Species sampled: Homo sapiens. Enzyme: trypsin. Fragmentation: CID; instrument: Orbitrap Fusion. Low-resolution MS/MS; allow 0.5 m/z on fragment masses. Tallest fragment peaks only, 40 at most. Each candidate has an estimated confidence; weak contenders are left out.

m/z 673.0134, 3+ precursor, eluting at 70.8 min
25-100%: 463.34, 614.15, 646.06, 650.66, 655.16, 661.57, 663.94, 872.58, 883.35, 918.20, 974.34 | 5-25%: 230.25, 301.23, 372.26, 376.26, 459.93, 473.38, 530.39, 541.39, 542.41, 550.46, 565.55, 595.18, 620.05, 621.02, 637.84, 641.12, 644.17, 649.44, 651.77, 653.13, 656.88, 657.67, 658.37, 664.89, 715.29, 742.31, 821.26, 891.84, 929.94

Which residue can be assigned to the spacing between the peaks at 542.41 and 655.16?
The residue mass of leucine or isoleucine (L/I) is 113.08, which matches the gap of 112.75.

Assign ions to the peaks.
b1 = 301.23 | y6^2 = 459.93 | b8-H2O^2 = 541.39 | b3 = 542.41 | b8^2 = 550.46 | y4-NH3 = 641.12 | b4 = 655.16 | y4 = 658.37 | b5 = 742.31 | y5 = 821.26 | y6 = 918.20

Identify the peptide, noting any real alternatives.
(tmt)-AIQISQQTPYWHC(cam)R (confidence 0.99)

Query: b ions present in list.
b1, b3, b4, b5 and b8.

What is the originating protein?
MAU2 chromatid cohesion factor homolog (MAU2, Q9Y6X3), residues 133 to 146.